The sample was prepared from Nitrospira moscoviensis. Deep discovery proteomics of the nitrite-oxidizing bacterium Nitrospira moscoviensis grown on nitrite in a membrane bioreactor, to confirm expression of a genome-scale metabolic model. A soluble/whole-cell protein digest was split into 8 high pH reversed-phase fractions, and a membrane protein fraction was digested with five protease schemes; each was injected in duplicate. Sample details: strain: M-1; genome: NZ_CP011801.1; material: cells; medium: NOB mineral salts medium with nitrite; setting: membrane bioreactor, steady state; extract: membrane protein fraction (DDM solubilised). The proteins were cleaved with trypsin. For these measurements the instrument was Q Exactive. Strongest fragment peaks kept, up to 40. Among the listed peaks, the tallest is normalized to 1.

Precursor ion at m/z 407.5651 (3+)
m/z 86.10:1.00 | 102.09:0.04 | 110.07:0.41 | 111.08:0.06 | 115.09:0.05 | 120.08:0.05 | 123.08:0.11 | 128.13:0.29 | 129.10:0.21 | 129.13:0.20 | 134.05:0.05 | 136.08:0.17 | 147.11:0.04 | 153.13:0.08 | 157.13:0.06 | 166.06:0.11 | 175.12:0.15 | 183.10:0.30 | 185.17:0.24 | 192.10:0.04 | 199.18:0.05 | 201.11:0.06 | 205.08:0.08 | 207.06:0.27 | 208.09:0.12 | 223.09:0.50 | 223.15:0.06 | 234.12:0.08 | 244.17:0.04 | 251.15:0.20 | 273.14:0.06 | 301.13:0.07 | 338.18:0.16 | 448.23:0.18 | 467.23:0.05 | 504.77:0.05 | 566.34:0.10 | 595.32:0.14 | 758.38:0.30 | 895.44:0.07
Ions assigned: 175.12 y(1) +R, 338.18 y(2) +Y, 467.23 y(3) +E, 595.32 y(4) +K, 758.38 y(5) +Y, 895.44 y(6) +H, 448.23 y(6) 2+, 504.77 y(7) 2+ +L, 185.17 a(2), 223.15 LH-CO internal, 251.15 LH internal, 273.14 HY-CO internal, 301.13 HY internal, 86.10 Imm-L/I, 110.07 Imm-H, 136.08 Imm-Y
Plausible peptides:
1. VILHYKEYR [very high]
Precursor mass error: +1.7 ppm; From protein: 6-phosphogluconate dehydrogenase (NITMOv2_4818, A0A0K2GJS0); Location: 90-98; Protein's organism: Nitrospira moscoviensis; Precursor neutral mass: 1219.673 Da; Stretches of unproven order: V1-I2